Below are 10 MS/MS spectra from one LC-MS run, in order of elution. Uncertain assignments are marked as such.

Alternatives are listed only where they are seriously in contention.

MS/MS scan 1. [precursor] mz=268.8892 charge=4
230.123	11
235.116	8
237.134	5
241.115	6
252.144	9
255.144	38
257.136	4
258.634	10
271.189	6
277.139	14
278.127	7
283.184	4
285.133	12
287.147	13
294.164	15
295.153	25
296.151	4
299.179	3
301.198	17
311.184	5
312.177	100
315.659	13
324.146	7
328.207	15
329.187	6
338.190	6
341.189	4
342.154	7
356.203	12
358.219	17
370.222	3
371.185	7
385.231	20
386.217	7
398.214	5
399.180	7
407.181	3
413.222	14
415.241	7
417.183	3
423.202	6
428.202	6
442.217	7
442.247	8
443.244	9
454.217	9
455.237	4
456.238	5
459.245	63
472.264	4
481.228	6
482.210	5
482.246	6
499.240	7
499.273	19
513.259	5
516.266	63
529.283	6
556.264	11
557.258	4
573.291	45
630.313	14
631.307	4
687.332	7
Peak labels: 287.147 is b5 2+, 295.153 is y2-NH3, 312.177 is y2, 482.246 is y4-H2O, 556.264 is b5-NH3, 573.291 is b5
Rank 1: KTEVDTSHR [55%] / none of these [45%]

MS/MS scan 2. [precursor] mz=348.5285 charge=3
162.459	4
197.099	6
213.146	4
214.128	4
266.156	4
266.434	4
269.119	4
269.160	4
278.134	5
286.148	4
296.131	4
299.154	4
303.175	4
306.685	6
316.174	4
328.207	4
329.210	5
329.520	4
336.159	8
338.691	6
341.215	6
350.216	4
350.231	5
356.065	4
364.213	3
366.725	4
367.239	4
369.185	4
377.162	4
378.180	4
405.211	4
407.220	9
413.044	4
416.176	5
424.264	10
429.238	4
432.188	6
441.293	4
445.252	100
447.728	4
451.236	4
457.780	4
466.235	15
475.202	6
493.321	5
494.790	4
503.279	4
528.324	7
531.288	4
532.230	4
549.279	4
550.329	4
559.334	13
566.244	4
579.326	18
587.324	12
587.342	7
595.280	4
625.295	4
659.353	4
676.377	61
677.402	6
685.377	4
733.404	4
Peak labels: 214.128 is GR internal, 286.148 is y2-NH3, 303.175 is y2, 329.520 is y8 3+, 338.691 is y5 2+, 405.211 is LYQ internal, 424.264 is GRPL internal, 445.252 is y7 2+, 466.235 is y3, 579.326 is y4, 659.353 is y5-NH3, 676.377 is y5
Rank 1: GPGRPLYQR [99%]
Mass error: -3.4 ppm; Taxon: Homo sapiens; Order not shown by the fragments: G3-R4, Q8-R9

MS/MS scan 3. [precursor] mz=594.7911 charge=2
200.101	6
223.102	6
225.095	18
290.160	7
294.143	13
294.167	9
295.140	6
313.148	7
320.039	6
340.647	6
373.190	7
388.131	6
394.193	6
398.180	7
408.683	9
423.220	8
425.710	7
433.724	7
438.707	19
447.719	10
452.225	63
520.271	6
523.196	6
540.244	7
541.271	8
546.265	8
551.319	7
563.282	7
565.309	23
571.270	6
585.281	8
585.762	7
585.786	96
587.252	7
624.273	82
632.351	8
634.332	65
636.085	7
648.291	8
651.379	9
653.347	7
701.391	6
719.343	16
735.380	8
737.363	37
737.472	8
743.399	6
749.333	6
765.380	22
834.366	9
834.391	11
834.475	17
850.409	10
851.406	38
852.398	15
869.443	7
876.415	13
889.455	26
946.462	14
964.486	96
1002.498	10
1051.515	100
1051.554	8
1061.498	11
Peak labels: 452.225 is b4, 565.309 is b5, 585.786 is p-H2O 2+, 624.273 is y5, 719.343 is b7-H2O, 737.363 is b7, 834.366 is y7-NH3, 851.406 is y7, 964.486 is y8, 1051.515 is y9
Rank 1: HSLNIGDYNR [99%]
Mass error: -0.6 ppm; Taxon: Homo sapiens; Order not shown by the fragments: G6-D7, Y8-R10

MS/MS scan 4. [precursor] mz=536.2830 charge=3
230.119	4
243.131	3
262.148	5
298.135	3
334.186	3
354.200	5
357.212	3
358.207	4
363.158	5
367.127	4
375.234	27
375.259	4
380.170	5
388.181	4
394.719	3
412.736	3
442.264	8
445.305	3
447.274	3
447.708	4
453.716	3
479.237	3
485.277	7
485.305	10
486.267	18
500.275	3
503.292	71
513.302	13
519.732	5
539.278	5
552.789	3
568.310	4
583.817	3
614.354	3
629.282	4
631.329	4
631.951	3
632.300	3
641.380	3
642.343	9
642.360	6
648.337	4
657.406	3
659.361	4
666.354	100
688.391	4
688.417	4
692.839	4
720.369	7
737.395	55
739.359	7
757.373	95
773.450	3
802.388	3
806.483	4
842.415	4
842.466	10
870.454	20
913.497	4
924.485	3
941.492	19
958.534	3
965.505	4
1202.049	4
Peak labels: 262.148 is y2, 354.200 is b3-NH3, 358.207 is y3-NH3, 375.234 is y3, 442.264 is b4, 485.277 is y4-H2O, 485.305 is a5, 486.267 is y4-NH3, 503.292 is y4, 513.302 is b5, 614.354 is a6, 642.343 is b6, 648.337 is y5-H2O, 666.354 is y5, 720.369 is y6-NH3, 737.395 is y6, 739.359 is b7-H2O, 757.373 is b7, 842.466 is a8, 870.454 is b8, 913.497 is a9, 941.492 is b9, 965.505 is y8
Rank 1: KLEAAEDIAYQLSR [99%]
Mass error: -5.6 ppm; Taxon: Homo sapiens; Order not shown by the fragments: K1-A4, S13-R14

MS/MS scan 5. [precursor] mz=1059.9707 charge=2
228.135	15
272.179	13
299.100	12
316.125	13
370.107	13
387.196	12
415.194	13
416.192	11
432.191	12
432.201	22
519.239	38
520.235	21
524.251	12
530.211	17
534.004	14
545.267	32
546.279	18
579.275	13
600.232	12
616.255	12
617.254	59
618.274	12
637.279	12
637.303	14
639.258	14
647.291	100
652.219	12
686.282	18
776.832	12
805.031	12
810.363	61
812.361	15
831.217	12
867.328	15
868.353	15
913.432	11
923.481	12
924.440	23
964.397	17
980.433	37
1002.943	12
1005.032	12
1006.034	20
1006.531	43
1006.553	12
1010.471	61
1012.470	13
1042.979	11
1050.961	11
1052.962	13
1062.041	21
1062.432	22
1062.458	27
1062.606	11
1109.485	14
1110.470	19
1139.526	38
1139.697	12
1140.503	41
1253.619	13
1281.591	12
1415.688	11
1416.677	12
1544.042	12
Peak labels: 299.100 is b3-NH3, 316.125 is b3, 387.196 is a4, 415.194 is b4, 432.201 is y3, 519.239 is y4, 530.211 is b5, 600.232 is b6-NH3, 617.254 is b6, 647.291 is y5, 686.282 is b7-H2O, 810.363 is y6, 980.433 is b9, 1002.943 is y17 2+, 1010.471 is y8, 1050.961 is p-H2O 2+, 1109.485 is b10, 1139.526 is y9, 1415.688 is y11
Rank 1: NSNVDSSYLESLYQSC(cam)PR [99%]
Mass error: -2.6 ppm; Taxon: Homo sapiens; Order not shown by the fragments: S2-N3, Y8-L9, S11-L12, C16-R18

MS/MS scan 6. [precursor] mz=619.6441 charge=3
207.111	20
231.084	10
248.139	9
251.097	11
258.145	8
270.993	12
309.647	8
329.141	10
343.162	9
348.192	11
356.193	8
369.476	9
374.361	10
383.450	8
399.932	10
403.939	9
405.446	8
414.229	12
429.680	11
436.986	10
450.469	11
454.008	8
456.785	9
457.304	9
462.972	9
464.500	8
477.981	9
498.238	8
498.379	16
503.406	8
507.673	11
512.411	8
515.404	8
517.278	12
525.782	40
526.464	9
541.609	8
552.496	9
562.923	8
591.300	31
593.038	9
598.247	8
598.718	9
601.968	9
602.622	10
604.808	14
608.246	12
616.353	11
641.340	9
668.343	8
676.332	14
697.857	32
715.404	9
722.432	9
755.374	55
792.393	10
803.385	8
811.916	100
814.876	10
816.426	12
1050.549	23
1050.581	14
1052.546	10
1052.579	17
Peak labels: 207.111 is a2, 258.145 is y2-NH3, 343.162 is LDN internal, 348.192 is b3, 517.278 is y9-NH3 2+, 525.782 is y9 2+, 541.609 is y14 3+, 591.300 is y10 2+, 676.332 is b6, 697.857 is y12 2+, 715.404 is y6, 755.374 is y13 2+, 811.916 is y14 2+, 1050.549 is y9
Rank 1: SFLDNVMPHTTPELQK [90%]
Mass error: -1.8 ppm; Taxon: Homo sapiens; Order not shown by the fragments: S1-F2, N5-V6, P8-T10, T11-K16

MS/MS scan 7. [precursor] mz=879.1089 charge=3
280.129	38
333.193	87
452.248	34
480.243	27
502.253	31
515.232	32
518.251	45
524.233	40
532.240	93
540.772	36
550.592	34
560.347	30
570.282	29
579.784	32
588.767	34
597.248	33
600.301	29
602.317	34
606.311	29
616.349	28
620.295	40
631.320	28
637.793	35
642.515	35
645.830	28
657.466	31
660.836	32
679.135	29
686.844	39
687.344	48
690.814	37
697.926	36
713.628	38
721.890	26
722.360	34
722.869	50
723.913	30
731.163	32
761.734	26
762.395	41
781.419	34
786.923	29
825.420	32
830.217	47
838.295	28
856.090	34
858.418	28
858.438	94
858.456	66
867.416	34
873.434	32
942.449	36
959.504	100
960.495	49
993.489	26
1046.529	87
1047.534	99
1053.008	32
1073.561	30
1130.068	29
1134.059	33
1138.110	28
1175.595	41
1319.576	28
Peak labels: 333.193 is y2, 532.240 is b8 2+, 579.784 is b9-H2O 2+, 686.844 is b11-H2O 2+, 687.344 is b11-NH3 2+, 722.360 is b12-H2O 2+, 722.869 is b12-H2O 2+ iso1, 786.923 is y14 2+, 858.438 is y7, 873.434 is p-NH3 3+, 959.504 is y8, 1046.529 is y9, 1047.534 is y9 iso1
Rank 1: QHFFNQNFLLTAQSTPNNTVWK [60%] / none of these [40%]

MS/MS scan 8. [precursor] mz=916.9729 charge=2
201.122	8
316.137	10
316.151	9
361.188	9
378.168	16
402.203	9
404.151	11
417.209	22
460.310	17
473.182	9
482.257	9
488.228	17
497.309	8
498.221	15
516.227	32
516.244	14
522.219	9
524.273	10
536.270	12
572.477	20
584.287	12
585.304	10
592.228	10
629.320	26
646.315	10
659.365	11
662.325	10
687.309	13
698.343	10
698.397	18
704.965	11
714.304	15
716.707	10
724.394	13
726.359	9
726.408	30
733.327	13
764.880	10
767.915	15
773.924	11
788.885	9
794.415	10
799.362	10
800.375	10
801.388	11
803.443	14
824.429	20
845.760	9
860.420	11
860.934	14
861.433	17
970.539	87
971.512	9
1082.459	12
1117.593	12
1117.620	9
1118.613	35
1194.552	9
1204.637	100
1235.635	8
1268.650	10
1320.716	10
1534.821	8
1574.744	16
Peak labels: 201.122 is a2, 460.310 is y4, 498.221 is b5-H2O, 516.227 is b5, 629.320 is b6, 659.365 is y11 2+, 687.309 is b12 2+, 698.343 is b7-H2O, 726.408 is y6, 794.415 is y14-NH3 2+, 860.420 is y15 2+, 970.539 is y8, 1117.593 is y9, 1204.637 is y10
Rank 1: IDASELSFPFHESILK [90%]
Mass error: -2.4 ppm; Taxon: Homo sapiens; Order not shown by the fragments: D2-E5, P9-F10, H11-E12, S13-K16

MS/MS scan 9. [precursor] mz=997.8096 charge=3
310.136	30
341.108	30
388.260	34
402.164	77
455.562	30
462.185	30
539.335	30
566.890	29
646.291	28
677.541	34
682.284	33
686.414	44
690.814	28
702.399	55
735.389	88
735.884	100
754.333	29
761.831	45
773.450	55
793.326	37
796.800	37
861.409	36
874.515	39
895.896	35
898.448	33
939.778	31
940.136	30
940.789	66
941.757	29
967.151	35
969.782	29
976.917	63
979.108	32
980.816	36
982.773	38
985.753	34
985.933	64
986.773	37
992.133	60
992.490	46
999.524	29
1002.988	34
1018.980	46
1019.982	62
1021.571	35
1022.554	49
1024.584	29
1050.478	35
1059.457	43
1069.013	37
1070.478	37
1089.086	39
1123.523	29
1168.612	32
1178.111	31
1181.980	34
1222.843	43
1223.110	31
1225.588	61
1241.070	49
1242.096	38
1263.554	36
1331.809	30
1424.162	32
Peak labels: 388.260 is y4, 646.291 is b14 2+, 686.414 is y7, 735.389 is y14 2+, 735.884 is y14 2+ iso1, 761.831 is b17 2+, 773.450 is y8, 874.515 is y9, 976.917 is b21-H2O 2+, 985.933 is b21 2+, 992.133 is p-NH3 3+, 1021.571 is y10, 1050.478 is b22-H2O 2+, 1059.457 is b22 2+, 1223.110 is y23 2+
Rank 1: SSGGSGGGPLSHFYSGSPTSYFTSGLQAGLK [90%]
Mass error: +0.8 ppm; Taxon: Homo sapiens; Order not shown by the fragments: S1-G8, P9-Y14, S15-S17, P18-Y21, G25-Q27, A28-K31

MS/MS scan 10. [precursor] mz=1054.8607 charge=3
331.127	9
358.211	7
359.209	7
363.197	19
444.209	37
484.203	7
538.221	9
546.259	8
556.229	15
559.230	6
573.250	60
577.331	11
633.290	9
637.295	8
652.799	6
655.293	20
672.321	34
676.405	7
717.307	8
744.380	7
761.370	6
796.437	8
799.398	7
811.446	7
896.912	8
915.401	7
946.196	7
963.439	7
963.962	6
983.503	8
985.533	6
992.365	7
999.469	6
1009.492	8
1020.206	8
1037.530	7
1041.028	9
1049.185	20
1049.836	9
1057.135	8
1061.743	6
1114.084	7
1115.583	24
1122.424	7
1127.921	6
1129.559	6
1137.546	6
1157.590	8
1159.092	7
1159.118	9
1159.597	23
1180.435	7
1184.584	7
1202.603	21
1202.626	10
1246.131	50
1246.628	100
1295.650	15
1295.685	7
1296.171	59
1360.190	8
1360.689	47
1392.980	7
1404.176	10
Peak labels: 331.127 is b3, 358.211 is y3, 444.209 is b4, 556.229 is b5-NH3, 573.250 is b5, 655.293 is b6-NH3, 672.321 is b6, 796.437 is y7, 915.401 is b9-H2O, 1009.492 is b18-NH3 2+, 1049.185 is p-NH3 3+, 1115.583 is y19 2+, 1159.092 is y20 2+, 1202.603 is y21 2+, 1246.131 is y22 2+, 1246.628 is y22 2+ iso1, 1295.650 is y23 2+, 1360.190 is y24 2+
Rank 1: SENLEVSSSFNYSVLQHLGQFPPLMPNK [90%]
Mass error: +3.5 ppm; Taxon: Homo sapiens; Order not shown by the fragments: S1-N3, F10-F21, P22-M25, P26-K28

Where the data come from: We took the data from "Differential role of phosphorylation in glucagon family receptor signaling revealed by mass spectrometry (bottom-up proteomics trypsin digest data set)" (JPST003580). The sample was obtained from Homo sapiens. Conditions of this sample: strain: FreeStyle 293-F; material: cells; treatment: biotinylated GCGR antagonist; dose: 1 µM; time: 10 min. The proteins had been digested by trypsin.